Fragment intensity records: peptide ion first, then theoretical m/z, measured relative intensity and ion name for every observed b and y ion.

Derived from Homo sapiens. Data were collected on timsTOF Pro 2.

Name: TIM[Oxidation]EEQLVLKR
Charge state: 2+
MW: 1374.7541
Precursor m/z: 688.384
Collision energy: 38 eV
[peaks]
(303.21,694) = y2
(362.17,939) = b3
(416.30,806) = y3
(491.22,357) = b4
(515.37,898) = y4
(620.26,337) = b5
(628.45,827) = y5
(748.32,745) = b6
(756.51,816) = y6
(861.40,949) = b7
(885.55,1000) = y7
(960.47,612) = b8
(1014.59,735) = y8
(1161.63,92) = y9

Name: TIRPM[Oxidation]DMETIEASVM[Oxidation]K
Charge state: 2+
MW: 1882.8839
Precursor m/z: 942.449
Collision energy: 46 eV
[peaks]
(294.15,862) = y2
(371.24,612) = b3
(393.22,1000) = y3
(480.25,913) = y4
(551.29,238) = y5
(680.33,625) = y6
(730.36,675) = b6
(793.41,513) = y7
(861.40,538) = b7
(1204.57,137) = b10
(1333.61,812) = b11
(1491.68,400) = b13
(1590.75,438) = b14

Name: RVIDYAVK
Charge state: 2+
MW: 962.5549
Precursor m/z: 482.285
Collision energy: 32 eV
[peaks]
(246.18,479) = y2
(317.22,287) = y3
(369.26,164) = b3
(480.28,269) = y4
(484.29,814) = b4
(595.31,213) = y5
(647.35,1000) = b5
(708.39,136) = y6
(718.39,713) = b6
(807.46,84) = y7
(817.46,252) = b7

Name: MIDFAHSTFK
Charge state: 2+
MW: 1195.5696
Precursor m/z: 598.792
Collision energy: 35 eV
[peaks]
(245.13,784) = b2
(294.18,529) = y2
(360.16,941) = b3
(395.23,686) = y3
(482.26,186) = y4
(619.32,902) = y5
(690.36,726) = y6
(837.43,598) = y7
(903.40,333) = b8
(952.45,1000) = y8
(1065.54,745) = y9

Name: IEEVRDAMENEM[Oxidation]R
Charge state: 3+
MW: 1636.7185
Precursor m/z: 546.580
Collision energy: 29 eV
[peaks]
(243.13,621) = b2
(322.15,458) = y2
(565.24,346) = y4
(584.25,673) = y9^2
(633.78,843) = y10^2
(694.28,346) = y5
(698.30,1000) = y11^2
(732.31,340) = b12^2
(762.82,824) = y12^2
(813.41,268) = b7
(825.32,516) = y6
(896.36,399) = y7
(944.45,124) = b8
(1073.49,216) = b9

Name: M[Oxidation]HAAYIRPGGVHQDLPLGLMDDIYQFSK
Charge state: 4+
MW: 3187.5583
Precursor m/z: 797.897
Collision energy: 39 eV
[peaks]
(356.14,423) = b3
(381.21,380) = y3
(430.22,595) = b7^2
(509.27,503) = y4
(535.76,540) = b10^2
(573.76,491) = y9^2
(590.24,172) = b5
(653.83,497) = b12^2
(672.34,301) = y5
(703.32,362) = b6
(717.86,472) = b13^2
(763.88,577) = y13^2
(775.37,521) = b14^2
(785.42,166) = y6
(831.91,797) = b15^2
(859.42,319) = b7
(900.45,767) = y7
(936.98,436) = b17^2
(941.97,1000) = y16^2
(965.49,442) = b18^2
(1015.47,663) = y8
(1022.03,528) = b19^2
(1117.05,215) = y20^2
(1146.51,319) = y9
(1202.58,466) = b22^2
(1259.12,607) = b23^2
(1259.60,221) = y10
(1316.62,466) = y11
(1429.70,166) = y12
(1526.76,380) = y13

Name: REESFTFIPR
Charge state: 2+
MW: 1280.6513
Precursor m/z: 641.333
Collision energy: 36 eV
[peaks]
(415.19,1000) = b3
(867.47,685) = y7
(897.41,658) = b7
(996.51,589) = y8
(1010.49,356) = b8
(1125.56,973) = y9

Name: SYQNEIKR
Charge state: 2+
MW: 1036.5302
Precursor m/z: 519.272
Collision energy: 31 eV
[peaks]
(303.21,706) = y2
(379.16,685) = b3
(416.30,384) = y3
(493.20,630) = b4
(545.34,1000) = y4
(622.25,384) = b5
(659.38,822) = y5
(787.44,623) = y6
(950.51,404) = y7